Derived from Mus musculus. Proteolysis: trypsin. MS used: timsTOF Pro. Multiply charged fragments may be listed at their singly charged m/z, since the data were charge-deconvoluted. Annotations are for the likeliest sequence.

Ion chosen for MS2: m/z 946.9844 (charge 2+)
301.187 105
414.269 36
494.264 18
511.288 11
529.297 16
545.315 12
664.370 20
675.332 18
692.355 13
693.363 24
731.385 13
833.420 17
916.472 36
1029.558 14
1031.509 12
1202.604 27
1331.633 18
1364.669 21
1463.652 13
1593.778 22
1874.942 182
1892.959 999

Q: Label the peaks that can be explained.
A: 301.187 y3 +PGK, 414.269 y4 +I, 545.315 y5 +M, 731.385 y6 +W, 916.472 y8 +AN, 1029.558 y9 +L, 1364.669 y12 +YGD, 833.420 y14 2+ +SK[hydroxyisobutyryl], 529.297 b4, 692.355 b5 +Y, 511.288 b4-H2O, 675.332 b5-NH3, 1031.509 b9-NH3, 1331.633 b11-NH3, 664.370 a5, 1892.959 p

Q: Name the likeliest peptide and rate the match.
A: QVSK[hydroxyisobutyryl]YGDLANWMIPGK
Confidence: 0.90

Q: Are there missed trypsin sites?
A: The peptide contains none.

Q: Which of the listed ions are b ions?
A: b4 and b5.

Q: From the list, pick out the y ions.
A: y3, y4, y5, y6, y8, y9, y12 and y14.